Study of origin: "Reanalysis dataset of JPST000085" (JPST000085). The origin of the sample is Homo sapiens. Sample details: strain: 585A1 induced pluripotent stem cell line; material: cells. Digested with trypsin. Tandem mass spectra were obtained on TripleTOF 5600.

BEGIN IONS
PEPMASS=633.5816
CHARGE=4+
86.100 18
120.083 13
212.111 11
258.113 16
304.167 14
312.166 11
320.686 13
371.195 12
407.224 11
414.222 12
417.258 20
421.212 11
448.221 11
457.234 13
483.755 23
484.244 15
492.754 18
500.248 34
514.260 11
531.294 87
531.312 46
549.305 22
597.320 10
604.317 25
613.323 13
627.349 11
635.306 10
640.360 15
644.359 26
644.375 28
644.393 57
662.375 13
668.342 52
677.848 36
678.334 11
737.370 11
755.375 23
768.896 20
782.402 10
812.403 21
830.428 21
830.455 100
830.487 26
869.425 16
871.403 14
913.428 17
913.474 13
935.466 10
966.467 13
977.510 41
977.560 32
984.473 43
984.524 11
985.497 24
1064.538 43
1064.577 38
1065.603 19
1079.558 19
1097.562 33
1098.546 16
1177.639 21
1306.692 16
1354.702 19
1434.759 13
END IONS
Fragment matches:
immonium F	120.083
y2	304.167
int LQE	371.195
y6-NH3^2	407.224
b9-H2O^2	448.221
b4	500.248
y4-NH3	514.260
y4	531.294
b12-H2O^2	604.317
b12^2	613.323
y5-NH3	627.349
y5	644.375
b6	668.342
b7-H2O	737.370
b7	755.375
b15-H2O^2	768.896
b8	812.403
y6	830.455
b9	913.428
b17-H2O^2	935.466
b10-H2O	966.467
y7	977.510
b10	984.473
y8	1064.538
b11-H2O	1079.558
b11	1097.562
y9	1177.639
y10	1306.692
y11	1434.759
Peptide: LDRDPASGTALQEISFWLNLER 0.99
Chemical formula: C112H175N31O36
Calculated monoisotopic mass: 2530.2816 Da
Error: +6.2 ppm
Share of listed intensity explained: 53%
Cleavages seen: 15 of 21
Observed mass: 2530.297 Da
Order not shown by the fragments: L1-D4, P5-A6, N19-L20, E21-R22